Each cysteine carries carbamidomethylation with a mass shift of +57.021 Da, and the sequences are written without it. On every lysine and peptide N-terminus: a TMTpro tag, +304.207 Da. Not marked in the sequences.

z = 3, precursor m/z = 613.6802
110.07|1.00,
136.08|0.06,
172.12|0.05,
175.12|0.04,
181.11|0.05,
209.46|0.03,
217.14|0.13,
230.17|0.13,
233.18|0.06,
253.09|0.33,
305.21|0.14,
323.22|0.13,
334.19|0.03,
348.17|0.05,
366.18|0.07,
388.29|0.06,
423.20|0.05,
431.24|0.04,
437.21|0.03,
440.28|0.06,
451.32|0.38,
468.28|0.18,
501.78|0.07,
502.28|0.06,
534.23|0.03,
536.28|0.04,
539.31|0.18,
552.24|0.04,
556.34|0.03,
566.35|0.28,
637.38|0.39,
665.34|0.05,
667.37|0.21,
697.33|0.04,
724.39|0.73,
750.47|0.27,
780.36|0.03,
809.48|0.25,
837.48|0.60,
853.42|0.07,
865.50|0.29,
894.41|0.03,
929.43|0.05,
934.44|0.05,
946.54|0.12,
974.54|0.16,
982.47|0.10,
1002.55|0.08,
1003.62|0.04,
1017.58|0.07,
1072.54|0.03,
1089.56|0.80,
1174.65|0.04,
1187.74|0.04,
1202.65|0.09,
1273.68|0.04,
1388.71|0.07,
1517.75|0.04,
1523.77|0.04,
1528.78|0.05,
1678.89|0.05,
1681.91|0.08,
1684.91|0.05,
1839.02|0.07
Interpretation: YAQGLHDLADK - 0.99
Modifications: only the fixed ones
Molecular formula: C70[13C]14H133N17[15N]4O24
Matched intensity: 79%
Bond coverage: 10 of 10
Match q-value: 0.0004
Protein match: Laminin subunit alpha-4 (LAMA4, A0A9F2R0Q6)
Residues: 595-605
Taxon: Python bivittatus
Order taken from the database: none
Annotated peaks: immonium H (110.07) | immonium Y (136.08) | internal HD (253.09) | tag ion (305.21) | internal LHD (366.18) | internal GLHD (423.20) | internal HDLA (437.21) | a1 (440.28) | y1 (451.32) | b1 (468.28) | y6 2+ (501.78) | b7-H2O 2+ (536.28) | b2 (539.31) | y2 (566.35) | y3 (637.38) | b3 (667.37) | b4 (724.39) | y4 (750.47) | a5 (809.48) | b5 (837.48) | y5 (865.50) | a6 (946.54) | b6 (974.54) | y6 (1002.55) | b7-NH3 (1072.54) | b7 (1089.56) | a8 (1174.65) | b8 (1202.65) | b9 (1273.68) | b10 (1388.71) | prec (1839.02)

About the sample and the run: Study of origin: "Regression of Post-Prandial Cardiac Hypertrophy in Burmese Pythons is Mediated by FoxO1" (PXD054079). The specimen is from Python bivittatus. Sample details: material: heart ventricle tissue; mixed: pooled feeding timepoints (TMT multiplex). The enzyme used for digestion was trypsin. Source instrument: Q Exactive HF-X. Peaks come from MaxQuant's processed lists, in which most multiply charged fragments are given as 1+.